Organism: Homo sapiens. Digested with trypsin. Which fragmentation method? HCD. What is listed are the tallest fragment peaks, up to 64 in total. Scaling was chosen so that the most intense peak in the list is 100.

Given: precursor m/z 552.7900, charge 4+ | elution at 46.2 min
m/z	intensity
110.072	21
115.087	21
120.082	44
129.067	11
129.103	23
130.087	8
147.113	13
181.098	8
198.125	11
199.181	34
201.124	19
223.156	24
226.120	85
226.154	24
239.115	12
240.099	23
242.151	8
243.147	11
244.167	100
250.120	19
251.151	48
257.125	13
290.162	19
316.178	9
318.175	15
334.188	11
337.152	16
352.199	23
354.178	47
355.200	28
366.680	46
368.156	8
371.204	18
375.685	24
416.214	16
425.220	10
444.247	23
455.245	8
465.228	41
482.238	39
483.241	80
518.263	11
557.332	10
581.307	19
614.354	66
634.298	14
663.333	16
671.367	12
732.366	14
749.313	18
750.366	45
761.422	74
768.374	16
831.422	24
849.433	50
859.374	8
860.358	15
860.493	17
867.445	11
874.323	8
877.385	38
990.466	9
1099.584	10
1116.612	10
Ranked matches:
#1 HITMPTSVPQQQVFGLAEPK (prob. 90%)
Modified residues: none | Molecular formula: C99H158N26O29S | From protein: Spermatogenesis-associated protein 13 (SPATA13, Q96N96) | Position in protein: 615-634 | Precursor neutral mass: 2207.131 Da | Order not shown by the fragments: H1-I2, P5-S7, P9-Q10, A17-E18
Ion assignments: 244.167 = y2, 226.120 = int(PQ), 483.241 = b4, 761.422 = y7, 614.354 = y6, 849.433 = b8-H2O, 251.151 = b2, 354.178 = int(PQQ), 750.366 = b7-H2O, 120.082 = F immonium, 465.228 = b4-H2O, 482.238 = int(PQQQ), 355.200 = y3-H2O, 226.154 = y2-H2O, 375.685 = b7-H2O^2+, 223.156 = a2, 444.247 = y4, 129.103 = y1-H2O, 352.199 = b3, 110.072 = H immonium, 581.307 = int(PQQQV), 860.493 = y8, 768.374 = b7, 663.333 = b6-H2O, 257.125 = int(QQ), 147.113 = y1, 671.367 = y12^2+, 198.125 = int(PQ-CO), 334.188 = b3-H2O, 867.445 = b8, 557.332 = y5, 1099.584 = y10-NH3, 425.220 = b8-H2O^2+, 1116.612 = y10, 130.087 = y1-NH3, 242.151 = int(GLA), 455.245 = a4